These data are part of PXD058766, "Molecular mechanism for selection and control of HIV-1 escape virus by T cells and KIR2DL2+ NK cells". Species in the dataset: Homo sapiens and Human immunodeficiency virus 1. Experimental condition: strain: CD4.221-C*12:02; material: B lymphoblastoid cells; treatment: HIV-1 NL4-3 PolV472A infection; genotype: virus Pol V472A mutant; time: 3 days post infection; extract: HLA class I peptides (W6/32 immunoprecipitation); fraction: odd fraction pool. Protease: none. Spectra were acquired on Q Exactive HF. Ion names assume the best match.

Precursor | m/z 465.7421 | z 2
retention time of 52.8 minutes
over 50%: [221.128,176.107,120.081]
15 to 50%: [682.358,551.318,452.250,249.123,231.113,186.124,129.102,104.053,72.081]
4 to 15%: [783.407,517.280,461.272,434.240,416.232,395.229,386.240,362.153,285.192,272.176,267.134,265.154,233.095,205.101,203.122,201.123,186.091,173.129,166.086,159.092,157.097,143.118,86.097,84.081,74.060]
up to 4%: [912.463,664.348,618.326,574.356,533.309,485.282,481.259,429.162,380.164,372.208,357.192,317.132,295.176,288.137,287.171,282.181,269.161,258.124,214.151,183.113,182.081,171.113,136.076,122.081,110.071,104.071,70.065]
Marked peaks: {"120.081": "imm(F)", "221.128": "a2", "186.124": "GK internal", "129.102": "VG-CO internal", "249.123": "b2", "452.250": "y4", "104.053": "imm(M)", "551.318": "y5", "231.113": "b2-H2O", "682.358": "y6", "72.081": "imm(V)", "285.192": "VGK internal", "362.153": "b3-H2O", "166.086": "y1", "416.232": "MVGK internal", "267.134": "y2", "386.240": "VGKT internal", "205.101": "TM-CO internal", "434.240": "y4-H2O", "233.095": "TM internal", "395.229": "y3", "84.081": "imm(K-NH3)", "74.060": "imm(T)", "783.407": "y7", "157.097": "VG internal", "287.171": "GKT internal", "533.309": "y5-H2O", "664.348": "b6", "380.164": "b3", "288.137": "MVG internal", "269.161": "GKT-H2O internal"}
Peptide candidates:
1) FTMVGKTF (confidence 99%)
Mods: none; Cleavages seen: 7 of 7; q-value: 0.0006; Protein match: Lanosterol 14-alpha demethylase (CYP51A1, Q16850); Location: 104-111; Order taken from the database: none